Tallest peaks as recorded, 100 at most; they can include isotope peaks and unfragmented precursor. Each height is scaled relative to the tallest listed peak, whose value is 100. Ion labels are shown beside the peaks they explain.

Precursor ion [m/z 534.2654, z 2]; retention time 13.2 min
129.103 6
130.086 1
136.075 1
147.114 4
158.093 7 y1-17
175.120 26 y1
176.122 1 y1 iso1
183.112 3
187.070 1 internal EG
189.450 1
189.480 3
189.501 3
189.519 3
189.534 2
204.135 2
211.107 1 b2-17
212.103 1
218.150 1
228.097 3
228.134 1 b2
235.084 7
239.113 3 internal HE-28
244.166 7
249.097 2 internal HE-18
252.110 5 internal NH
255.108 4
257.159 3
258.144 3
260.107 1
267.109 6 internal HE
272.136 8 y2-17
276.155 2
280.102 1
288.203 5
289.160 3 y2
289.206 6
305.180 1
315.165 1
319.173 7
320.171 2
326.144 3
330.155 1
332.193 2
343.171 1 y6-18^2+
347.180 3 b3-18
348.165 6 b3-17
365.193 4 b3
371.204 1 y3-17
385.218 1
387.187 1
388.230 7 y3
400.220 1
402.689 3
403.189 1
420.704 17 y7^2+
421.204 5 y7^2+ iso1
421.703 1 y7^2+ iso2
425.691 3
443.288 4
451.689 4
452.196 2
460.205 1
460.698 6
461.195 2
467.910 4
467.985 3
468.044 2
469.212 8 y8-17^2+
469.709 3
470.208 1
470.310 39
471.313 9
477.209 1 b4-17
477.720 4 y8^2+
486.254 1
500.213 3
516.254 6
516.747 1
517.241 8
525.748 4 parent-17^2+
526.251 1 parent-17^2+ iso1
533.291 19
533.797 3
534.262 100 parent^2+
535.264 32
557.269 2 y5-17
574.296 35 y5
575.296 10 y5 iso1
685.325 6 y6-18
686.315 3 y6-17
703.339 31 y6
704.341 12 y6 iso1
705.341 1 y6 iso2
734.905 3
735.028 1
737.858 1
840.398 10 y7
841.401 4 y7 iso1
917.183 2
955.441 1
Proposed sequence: INHEGEVNR (confidence 99%)
Modifications: none
Intensity explained: 57%
Bond coverage: 7 of 8
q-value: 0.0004
Neutral mass: 1066.516 Da
Order not fixed by the main ion series: G5-E6

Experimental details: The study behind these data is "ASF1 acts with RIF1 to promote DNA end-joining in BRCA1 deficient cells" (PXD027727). The sample comes from Homo sapiens. Tandem affinity purification-mass spectrometry was used to find proteins bound to RIF1, a DNA end-joining factor acting downstream of 53BP1. SFB-tagged endogenous RIF1 (CRISPR knock-in) was purified from soluble and chromatin fractions of 293T cells. Reverse purifications used overexpressed SFB-tagged ASF1A or ASF1B. Sample details: strain: HEK293T; material: cells; genotype: SFB tag knock-in at endogenous RIF1 N-terminus; treatment: bait: SFB-RIF1; extract: soluble fraction, tandem affinity purification. The proteins were cleaved with trypsin. Fragmentation: HCD; instrument: Q Exactive HF.